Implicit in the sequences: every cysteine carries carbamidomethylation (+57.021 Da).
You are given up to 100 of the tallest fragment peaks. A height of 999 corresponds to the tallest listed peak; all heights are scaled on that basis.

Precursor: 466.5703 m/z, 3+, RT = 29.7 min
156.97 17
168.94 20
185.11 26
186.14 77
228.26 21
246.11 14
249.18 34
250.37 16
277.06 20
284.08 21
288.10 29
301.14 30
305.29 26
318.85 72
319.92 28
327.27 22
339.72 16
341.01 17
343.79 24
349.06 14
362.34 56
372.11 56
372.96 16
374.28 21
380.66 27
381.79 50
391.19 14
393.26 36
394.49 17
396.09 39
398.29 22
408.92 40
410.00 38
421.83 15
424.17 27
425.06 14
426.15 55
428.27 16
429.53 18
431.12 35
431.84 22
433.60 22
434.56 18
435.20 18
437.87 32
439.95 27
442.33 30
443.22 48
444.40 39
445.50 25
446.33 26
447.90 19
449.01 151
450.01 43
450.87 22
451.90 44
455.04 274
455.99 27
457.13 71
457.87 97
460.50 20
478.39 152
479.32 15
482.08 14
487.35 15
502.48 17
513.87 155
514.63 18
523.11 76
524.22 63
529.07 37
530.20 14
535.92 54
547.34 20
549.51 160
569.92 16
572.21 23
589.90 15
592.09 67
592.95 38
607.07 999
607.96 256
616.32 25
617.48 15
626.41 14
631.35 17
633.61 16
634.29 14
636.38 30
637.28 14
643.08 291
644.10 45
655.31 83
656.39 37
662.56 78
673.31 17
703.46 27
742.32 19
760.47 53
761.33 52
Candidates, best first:
- GQDAAGIVTSHEGR | almost certain, 99%
PTMs: none
Formula: C56H92N20O22
Precursor error: +14.0 ppm
Bonds covered: 4 of 13
Precursor neutral mass: 1396.689 Da
Stretches of unproven order: G1-Q2, G6-R14
Assignments:
m/z 607.07: y12²⁺
m/z 549.51: y11²⁺
m/z 513.87: y10²⁺
m/z 478.39: y9²⁺
m/z 186.14: b2
m/z 372.11: b4
m/z 443.22: b5
m/z 301.14: b3
m/z 372.96: b4+i

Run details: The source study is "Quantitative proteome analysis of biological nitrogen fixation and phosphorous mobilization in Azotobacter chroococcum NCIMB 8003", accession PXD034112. Sample details: organism: Azotobacter chroococcum; strain: NCIMB 8003; material: cells. Digestion was done with trypsin. Instrument and fragmentation method: Orbitrap Fusion, CID. Low-resolution MS/MS; allow 0.5 m/z on fragment masses.